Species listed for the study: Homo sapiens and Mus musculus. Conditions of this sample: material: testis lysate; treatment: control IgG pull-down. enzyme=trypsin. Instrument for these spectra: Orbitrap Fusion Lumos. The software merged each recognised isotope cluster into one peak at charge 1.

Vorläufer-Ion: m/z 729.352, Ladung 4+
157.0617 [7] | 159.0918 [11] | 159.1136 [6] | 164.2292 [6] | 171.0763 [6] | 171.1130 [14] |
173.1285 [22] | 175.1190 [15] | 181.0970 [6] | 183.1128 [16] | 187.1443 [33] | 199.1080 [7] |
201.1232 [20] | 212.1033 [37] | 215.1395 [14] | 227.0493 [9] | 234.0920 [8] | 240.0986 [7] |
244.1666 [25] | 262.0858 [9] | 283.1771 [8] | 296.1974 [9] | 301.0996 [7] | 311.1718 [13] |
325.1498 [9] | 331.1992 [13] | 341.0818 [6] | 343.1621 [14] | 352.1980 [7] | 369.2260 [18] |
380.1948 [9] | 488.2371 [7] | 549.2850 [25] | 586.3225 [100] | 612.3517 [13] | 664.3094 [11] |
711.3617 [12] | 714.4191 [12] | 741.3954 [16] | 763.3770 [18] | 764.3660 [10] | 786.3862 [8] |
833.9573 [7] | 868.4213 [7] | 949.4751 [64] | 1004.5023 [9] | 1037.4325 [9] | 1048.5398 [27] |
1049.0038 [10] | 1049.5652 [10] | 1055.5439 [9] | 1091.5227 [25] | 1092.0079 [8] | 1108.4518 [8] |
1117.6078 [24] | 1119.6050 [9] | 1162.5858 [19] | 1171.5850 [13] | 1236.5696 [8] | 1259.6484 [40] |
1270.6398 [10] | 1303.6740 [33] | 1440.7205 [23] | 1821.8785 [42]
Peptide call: VTITC[Carbamidomethyl]SASSSVSYMHWFQQKPGTSPK 90%
Mods: carbamidomethylation on C5 | Elemental formula: C128H196N34O40S2 | Calculated mass: 2913.3789 Da | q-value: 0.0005 | Species: Mus musculus
Assignments:
Imm-W 159.09
a2 173.13
b2-H2O 183.11
b2 201.12
y2 244.17
internal-KPG 283.18
b3-H2O 296.20
y3 331.20
internal-PGTS 343.16
y6 586.32
y7 714.42
y13^2+ 786.39
y17^2+ 1004.50
y19^2+ 1091.52
b19-H2O^2+ 1092.01
y10 1117.61
y11 1303.67
y12 1440.72
y15 1821.88